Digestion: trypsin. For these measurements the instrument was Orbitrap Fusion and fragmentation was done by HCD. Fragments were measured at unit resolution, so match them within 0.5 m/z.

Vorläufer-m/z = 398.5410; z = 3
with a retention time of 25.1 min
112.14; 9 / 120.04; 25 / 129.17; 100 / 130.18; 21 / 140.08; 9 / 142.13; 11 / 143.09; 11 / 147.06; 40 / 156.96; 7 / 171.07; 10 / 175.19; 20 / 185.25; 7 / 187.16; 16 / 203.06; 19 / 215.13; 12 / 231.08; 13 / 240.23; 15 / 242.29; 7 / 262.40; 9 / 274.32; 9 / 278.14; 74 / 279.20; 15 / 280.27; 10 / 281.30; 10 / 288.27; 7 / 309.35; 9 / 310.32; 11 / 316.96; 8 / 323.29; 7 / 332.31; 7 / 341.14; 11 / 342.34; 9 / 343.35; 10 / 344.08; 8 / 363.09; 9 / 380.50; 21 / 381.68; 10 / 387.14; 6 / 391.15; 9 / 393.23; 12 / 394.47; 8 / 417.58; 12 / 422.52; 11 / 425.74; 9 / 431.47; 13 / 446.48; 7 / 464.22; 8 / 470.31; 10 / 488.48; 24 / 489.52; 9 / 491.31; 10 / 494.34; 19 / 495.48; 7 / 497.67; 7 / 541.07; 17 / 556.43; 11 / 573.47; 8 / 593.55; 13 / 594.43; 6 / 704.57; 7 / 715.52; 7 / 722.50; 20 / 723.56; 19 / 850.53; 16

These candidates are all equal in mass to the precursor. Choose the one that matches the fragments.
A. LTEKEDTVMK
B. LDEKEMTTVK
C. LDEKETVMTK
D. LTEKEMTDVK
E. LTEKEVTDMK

Answer: E

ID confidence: confident
Fragment ions: 147.06: y1; 278.14: y2; 393.23: y3; 494.34: y4; 593.55: y5; 722.50: y6; 850.53: y7; 425.74: y7++; 541.07: y9++; 215.13: b2; 344.08: b3; 129.17: y1-H2O; 288.27: y5-H2O++; 187.16: a2; 495.48: y4 M+1; 594.43: y5 M+1